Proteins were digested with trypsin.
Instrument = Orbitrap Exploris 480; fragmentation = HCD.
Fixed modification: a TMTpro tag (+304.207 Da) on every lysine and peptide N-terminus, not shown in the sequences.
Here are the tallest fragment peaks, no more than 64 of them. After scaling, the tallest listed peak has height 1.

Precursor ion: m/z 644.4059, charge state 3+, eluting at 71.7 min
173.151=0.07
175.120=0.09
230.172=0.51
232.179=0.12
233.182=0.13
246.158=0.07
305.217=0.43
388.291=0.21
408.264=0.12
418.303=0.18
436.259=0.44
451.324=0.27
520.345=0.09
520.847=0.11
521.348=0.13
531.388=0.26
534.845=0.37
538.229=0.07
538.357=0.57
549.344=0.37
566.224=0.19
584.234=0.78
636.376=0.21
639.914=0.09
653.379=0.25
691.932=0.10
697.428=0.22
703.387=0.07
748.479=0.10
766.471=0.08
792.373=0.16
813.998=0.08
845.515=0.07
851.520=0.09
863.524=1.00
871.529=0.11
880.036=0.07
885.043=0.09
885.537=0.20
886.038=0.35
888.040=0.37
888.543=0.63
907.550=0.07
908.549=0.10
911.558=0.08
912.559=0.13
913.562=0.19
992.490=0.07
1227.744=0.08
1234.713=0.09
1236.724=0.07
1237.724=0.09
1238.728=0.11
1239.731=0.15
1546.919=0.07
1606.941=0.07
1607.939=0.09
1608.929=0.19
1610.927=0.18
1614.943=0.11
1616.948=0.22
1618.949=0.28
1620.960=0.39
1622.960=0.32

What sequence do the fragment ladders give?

Neutral mass 1930.196 Da (precursor m/z 644.4059, 3+).

y ladder, starting at 19.018 for water plus a proton, read from the C-terminus:
y1 451.324: +432.306 = K(+304.21)
y2 538.357: +87.033 = S
y3 653.379: +115.022 = D
y4 766.471: +113.092 = L/I
y5 863.524: +97.053 = P
Beyond the last y ion, up to the whole peptide (MH+): 1067.68 = unidentified residues

Series: b; read from: N-terminus; start: a proton (1.007):
b1 436.259: +435.252 = M with the terminal +304.21
b2 549.344: +113.085 = L/I
b3 636.376: +87.032 = S

Joining the ladders at b 636.376 and y 863.524: 432.31 = K(+304.21)

We match the spectrum to MISKPIDSK, calculated mass 1930.174 Da. Caveat: nothing in these steps tells L from I.

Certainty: 0.99
Assignments: y1 at 451.324, y2 at 538.357, y3 at 653.379, y4 at 766.471, y5 at 863.524, y7^2 at 691.932, y8^2 at 748.479, b1 at 436.259, b2 at 549.344, b3 at 636.376, b4^2 at 534.845, b6^2 at 639.914, b7^2 at 697.428, y2-18 at 520.345, y5-18 at 845.515, a1 at 408.264, a2 at 521.348, intact tag at 305.217